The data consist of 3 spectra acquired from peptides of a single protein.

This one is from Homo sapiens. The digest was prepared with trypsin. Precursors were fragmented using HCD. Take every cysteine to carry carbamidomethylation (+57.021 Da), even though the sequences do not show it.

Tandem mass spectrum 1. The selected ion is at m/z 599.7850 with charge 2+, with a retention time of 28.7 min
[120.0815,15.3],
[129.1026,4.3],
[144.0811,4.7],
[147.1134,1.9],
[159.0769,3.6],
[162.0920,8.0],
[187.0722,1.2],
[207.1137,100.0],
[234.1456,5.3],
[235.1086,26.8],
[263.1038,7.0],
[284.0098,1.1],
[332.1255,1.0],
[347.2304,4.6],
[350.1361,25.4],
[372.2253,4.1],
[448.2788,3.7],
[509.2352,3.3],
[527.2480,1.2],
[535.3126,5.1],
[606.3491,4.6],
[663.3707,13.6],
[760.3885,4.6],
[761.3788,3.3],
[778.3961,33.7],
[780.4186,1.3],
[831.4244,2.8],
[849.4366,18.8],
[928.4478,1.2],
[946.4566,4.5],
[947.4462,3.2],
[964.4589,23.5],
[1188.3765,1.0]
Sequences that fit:
1. SFDAN(deam)GASTLSK: 0.99
What each peak is:
- 147.1134: y1
- 234.1456: y2
- 347.2304: y3
- 448.2788: y4
- 535.3126: y5
- 606.3491: y6
- 663.3707: y7
- 778.3961: y8
- 849.4366: y9
- 964.4589: y10
- 235.1086: b2
- 350.1361: b3
- 129.1026: y1-18
- 760.3885: y8-18
- 831.4244: y9-18
- 946.4566: y10-18
- 332.1255: b3-18
- 207.1137: a2
- 159.0769: int. AS
- 187.0722: int. DA
- 263.1038: int. FD
- 120.0815: imm(F)

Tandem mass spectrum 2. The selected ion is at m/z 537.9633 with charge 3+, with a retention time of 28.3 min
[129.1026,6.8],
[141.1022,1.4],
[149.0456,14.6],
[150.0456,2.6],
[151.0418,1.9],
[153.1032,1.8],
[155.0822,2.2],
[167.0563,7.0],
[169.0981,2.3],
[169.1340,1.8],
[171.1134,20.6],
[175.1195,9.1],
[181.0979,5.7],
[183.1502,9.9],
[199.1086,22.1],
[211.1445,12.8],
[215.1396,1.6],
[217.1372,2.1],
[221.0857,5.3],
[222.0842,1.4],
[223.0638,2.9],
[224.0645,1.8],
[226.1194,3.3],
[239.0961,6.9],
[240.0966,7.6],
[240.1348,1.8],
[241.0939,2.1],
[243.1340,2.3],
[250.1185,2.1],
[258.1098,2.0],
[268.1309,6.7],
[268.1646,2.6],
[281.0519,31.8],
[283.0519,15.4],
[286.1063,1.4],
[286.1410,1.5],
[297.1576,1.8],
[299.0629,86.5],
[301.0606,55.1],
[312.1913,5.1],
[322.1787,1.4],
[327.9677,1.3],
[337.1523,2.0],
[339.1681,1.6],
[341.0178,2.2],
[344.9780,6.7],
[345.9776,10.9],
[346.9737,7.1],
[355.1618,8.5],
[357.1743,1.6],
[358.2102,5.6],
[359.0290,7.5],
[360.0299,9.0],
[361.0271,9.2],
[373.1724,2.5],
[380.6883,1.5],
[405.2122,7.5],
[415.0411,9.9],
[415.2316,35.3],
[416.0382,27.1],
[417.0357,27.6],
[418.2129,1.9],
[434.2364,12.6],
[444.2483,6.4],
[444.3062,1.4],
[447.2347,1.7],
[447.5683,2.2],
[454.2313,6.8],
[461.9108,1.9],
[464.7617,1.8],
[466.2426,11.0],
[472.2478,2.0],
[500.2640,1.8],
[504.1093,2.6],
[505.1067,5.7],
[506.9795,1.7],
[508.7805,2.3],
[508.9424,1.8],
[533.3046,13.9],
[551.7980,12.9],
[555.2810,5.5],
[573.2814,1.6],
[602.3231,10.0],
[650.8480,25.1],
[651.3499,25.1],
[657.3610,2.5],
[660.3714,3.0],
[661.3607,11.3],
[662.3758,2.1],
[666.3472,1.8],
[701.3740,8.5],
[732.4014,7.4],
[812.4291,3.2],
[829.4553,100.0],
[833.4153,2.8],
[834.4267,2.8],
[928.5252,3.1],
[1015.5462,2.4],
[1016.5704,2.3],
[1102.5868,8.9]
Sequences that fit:
1. LPTPTSSVPAQKTER: 0.99
What each peak is:
- 175.1195: y1
- 405.2122: y3
- 533.3046: y4
- 661.3607: y5
- 732.4014: y6
- 829.4553: y7
- 415.2316: y7^2+
- 928.5252: y8
- 464.7617: y8^2+
- 1015.5462: y9
- 1102.5868: y10
- 551.7980: y10^2+
- 602.3231: y11^2+
- 650.8480: y12^2+
- 434.2364: y12^3+
- 701.3740: y13^2+
- 500.2640: y14^3+
- 211.1445: b2
- 312.1913: b3
- 322.1787: y5-18^2+
- 812.4291: y7-17
- 666.3472: b7-18
- 183.1502: a2
- 268.1309: int. PTS-18
- 268.1646: int. VPA
- 286.1410: int. PTS
- 297.1576: int. PAQ
- 358.2102: int. QKT
- 373.1724: int. PTSS
- 651.3499: y12^2+ isotope

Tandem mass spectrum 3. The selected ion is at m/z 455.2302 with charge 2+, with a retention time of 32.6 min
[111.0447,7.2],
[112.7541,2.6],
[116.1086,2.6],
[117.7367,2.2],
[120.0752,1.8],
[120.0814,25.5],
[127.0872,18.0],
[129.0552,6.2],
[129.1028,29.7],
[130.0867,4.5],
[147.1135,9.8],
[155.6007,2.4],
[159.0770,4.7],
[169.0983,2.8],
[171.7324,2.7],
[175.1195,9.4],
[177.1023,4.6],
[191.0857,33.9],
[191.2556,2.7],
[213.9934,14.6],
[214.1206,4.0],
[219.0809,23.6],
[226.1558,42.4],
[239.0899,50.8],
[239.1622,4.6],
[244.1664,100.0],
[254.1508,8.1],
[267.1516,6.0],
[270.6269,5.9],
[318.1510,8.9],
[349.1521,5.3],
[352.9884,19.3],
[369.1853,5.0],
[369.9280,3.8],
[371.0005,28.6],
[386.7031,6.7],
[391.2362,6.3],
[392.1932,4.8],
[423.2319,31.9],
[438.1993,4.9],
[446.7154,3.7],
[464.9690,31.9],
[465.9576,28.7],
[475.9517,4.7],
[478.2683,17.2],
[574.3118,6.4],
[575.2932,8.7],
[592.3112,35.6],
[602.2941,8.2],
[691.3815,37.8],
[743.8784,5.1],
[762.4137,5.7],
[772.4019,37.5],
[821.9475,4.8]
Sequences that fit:
1. M(ox)AVNSFPK: 0.99
What each peak is:
- 147.1135: y1
- 244.1664: y2
- 391.2362: y3
- 478.2683: y4
- 592.3112: y5
- 691.3815: y6
- 762.4137: y7
- 219.0809: b2
- 318.1510: b3
- 129.1028: y1-18
- 130.0867: y1-17
- 226.1558: y2-18
- 254.1508: b3-64
- 602.2941: b6-64
- 191.0857: a2
- 423.2319: parent-64^2+
- 446.7154: parent-17^2+
- 214.1206: int. VN
- 349.1521: int. NSF
- 120.0814: imm(F)

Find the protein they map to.
WW domain-containing adapter protein with coiled-coil (WAC, Q9BTA9).

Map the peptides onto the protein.
MAVNSFPK (176-183), SFDANGASTLSK (279-290), LPTPTSSVPAQKTER (291-305).

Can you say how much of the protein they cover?
They account for 35 of the protein's 647 residues (5%).